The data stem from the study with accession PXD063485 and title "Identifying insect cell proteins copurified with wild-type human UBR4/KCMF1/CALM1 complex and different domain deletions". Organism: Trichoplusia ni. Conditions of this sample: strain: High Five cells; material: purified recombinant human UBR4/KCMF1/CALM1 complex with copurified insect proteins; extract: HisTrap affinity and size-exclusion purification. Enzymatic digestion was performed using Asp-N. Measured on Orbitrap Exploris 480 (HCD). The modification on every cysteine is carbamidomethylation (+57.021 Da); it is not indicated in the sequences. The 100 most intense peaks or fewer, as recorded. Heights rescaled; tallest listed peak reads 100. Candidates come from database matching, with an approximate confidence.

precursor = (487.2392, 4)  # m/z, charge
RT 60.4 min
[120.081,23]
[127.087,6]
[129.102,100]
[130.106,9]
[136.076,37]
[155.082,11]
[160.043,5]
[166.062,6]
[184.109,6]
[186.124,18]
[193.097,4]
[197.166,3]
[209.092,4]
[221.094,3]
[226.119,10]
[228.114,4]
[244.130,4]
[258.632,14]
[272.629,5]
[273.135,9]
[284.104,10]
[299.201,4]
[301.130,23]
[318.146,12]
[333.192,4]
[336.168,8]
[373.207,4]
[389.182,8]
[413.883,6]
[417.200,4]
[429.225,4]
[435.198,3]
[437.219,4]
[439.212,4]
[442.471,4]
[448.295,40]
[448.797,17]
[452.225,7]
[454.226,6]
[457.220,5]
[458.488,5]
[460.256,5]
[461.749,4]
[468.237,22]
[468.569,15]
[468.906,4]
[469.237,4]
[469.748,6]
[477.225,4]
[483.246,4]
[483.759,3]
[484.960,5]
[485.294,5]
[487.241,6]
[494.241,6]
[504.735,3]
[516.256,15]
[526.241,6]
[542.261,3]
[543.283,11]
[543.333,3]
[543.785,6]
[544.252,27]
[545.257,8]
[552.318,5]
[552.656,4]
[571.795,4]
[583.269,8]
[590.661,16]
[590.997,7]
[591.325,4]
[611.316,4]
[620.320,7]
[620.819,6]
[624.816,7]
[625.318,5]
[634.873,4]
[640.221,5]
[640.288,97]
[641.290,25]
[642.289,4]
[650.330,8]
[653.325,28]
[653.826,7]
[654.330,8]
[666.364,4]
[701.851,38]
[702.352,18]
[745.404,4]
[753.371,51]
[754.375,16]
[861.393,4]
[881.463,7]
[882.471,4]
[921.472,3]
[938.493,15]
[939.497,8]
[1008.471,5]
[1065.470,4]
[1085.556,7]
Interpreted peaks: F immonium at 120.081, int. PG-CO at 127.087, Y immonium at 136.076, int. PG at 155.082, int. GK at 186.124, int. GY-CO at 193.097, int. GY at 221.094, b2-H2O at 226.119, b2 at 244.130, b4²⁺ at 272.629, int. YH-CO at 273.135, int. YH at 301.130, int. PGY at 318.146, int. FGK at 333.192, b3-H2O at 389.182, int. KYH at 429.225, y3-NH3 at 435.198, y3 at 452.225, y12³⁺ at 468.237, y12³⁺ 13C at 468.569, y12³⁺ 13C2 at 468.906, y12³⁺ 13C3 at 469.237, y8²⁺ at 469.748, parent⁴⁺ at 487.241, b8²⁺ at 504.735, a4 at 516.256, b4-H2O at 526.241, y9²⁺ at 543.283, y9²⁺ 13C at 543.785, b4 at 544.252, b4 13C at 545.257, y4 at 583.269, y10²⁺ at 624.816, y10²⁺ 13C at 625.318, y5 at 640.288, y5 13C at 641.290, y5 13C2 at 642.289, int. PGYFGK at 650.330, y11²⁺ at 653.325, y11²⁺ 13C at 653.826, y11²⁺ 13C2 at 654.330, y12²⁺ at 701.851, y12²⁺ 13C at 702.352, y6 at 753.371, y6 13C at 754.375, b7 at 861.393, y7 at 881.463, y7 13C at 882.471, y8-NH3 at 921.472, y8 at 938.493, y8 13C at 939.497, b8 at 1008.471, b9 at 1065.470, y9 at 1085.556
Hits: {"DKYHPGYFGKLGMRNY": "99%"}
PTMs: none; Molecular formula: C90H128N24O23S; Mass error: -1.4 ppm; Bond coverage: 11 of 15; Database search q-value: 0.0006; Organism: Trichoplusia ni; Observed mass: 1944.928 Da; Termini: one end was not made by the enzyme